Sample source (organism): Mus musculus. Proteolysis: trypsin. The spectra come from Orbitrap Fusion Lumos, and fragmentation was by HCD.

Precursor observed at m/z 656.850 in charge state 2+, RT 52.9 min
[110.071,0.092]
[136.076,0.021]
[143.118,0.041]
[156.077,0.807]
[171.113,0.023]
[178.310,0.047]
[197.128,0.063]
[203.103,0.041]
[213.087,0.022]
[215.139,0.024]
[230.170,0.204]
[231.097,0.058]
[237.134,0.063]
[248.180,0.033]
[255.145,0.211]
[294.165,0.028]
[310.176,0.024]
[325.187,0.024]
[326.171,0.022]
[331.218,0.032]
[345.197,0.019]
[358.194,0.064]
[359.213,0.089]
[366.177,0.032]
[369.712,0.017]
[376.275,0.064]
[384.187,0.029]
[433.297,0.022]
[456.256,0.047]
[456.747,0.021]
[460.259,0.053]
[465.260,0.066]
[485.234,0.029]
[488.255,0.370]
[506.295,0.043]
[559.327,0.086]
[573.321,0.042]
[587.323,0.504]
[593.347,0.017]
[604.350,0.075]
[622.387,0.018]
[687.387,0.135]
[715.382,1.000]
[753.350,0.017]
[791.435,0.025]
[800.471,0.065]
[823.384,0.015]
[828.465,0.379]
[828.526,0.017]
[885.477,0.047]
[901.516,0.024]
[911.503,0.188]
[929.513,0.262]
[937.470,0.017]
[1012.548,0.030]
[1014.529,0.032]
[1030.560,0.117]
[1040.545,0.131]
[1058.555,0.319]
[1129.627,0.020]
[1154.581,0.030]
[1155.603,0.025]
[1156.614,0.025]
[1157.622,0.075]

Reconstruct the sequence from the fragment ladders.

The precursor has m/z 656.850 and charge 2+, which gives a neutral mass of 1311.685 Da.

The y series is read from the C-terminus and starts from water plus a proton (19.018):
y1 156.077: +137.059 = H
y2 255.145: +99.068 = V
y3 384.187: +129.042 = E
y4 485.234: +101.047 = T
Gap from the last y ion to MH+: 827.46 = an open gap

The b ions, taken from the N-terminus, build up from a proton (1.007):
b1 359.213: +358.206 = E with the terminal +229.16
b2 488.255: +129.042 = E
b3 587.323: +99.068 = V
b4 715.382: +128.059 = Q
b5 828.465: +113.083 = L/I
b6 929.513: +101.048 = T
b7 1058.555: +129.042 = E
b8 1157.622: +99.067 = V
Between the last b ion and the whole peptide (MH+ - H2O): 137.06 = H

The assignment is (tmt)-EEVQITEVH, and calculation gives its mass as 1311.687 Da. Telling L from I takes more than these masses.

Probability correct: 99%
Peaks accounted for:
715.382,b4+
156.077,y1+
587.323,b3+
828.465,b5+
488.255,b2+
1058.555,b7+
929.513,b6+
255.145,y2+
230.170,whole tag
911.503,b6-H2O+
687.387,a4+
1040.545,b7-H2O+
1030.560,a7+
110.071,H immonium
359.213,b1+
559.327,a3+
1157.622,b8+
800.471,a5+
237.134,y2-H2O+
197.128,internal IT-H2O
231.097,internal TE
460.259,a2+
203.103,internal TE-CO
331.218,a1+
366.177,y3-H2O+
485.234,y4+
384.187,y3+
901.516,a6+
215.139,internal IT
213.087,internal TE-H2O
1129.627,a8+
937.470,y8-NH3+